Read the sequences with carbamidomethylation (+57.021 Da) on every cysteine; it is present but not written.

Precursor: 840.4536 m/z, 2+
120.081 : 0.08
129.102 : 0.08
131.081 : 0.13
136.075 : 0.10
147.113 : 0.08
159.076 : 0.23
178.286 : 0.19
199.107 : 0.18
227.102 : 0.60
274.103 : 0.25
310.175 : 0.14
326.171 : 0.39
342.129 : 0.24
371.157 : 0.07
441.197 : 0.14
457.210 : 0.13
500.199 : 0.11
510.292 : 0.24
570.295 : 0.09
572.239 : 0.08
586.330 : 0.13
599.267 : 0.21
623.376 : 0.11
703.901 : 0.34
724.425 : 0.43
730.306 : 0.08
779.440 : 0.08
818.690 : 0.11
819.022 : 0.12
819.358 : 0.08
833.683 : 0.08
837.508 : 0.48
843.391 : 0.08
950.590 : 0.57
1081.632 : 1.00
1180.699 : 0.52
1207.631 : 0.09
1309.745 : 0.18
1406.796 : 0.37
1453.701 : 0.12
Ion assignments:
129.10  y1-H2O
131.08  a2
136.08  immonium Y
147.11  y1
159.08  b2
199.11  int. PE-CO
227.10  int. PE
274.10  b3
310.18  y2
326.17  int. PEV
342.13  int. DPE
371.16  b4
441.20  int. DPEV
457.21  int. PEVM
500.20  b5
510.29  y4
570.30  int. PEVML
599.27  b6
623.38  y5
703.90  y12^2
724.43  y6
730.31  b7
837.51  y7
843.39  b8
950.59  y8
1081.63  y9
1180.70  y10
1309.75  y11
1406.80  y12
What it could be:
1) SADPEVMLLTLSLYK, probability 99%
Mods: none | Molecular formula: C76H126N16O24S | Monoisotopic mass: 1678.8852 Da | Explained intensity: 87%

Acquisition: Species: Homo sapiens. Recorded for this sample: strain: U2OS; material: cells; genotype: overexpression of TMEM55B-GFP; extract: GFP immunoprecipitation, gel bands. Proteins were subjected to digestion with trypsin. Which instrument and fragmentation? Orbitrap Fusion Lumos and HCD.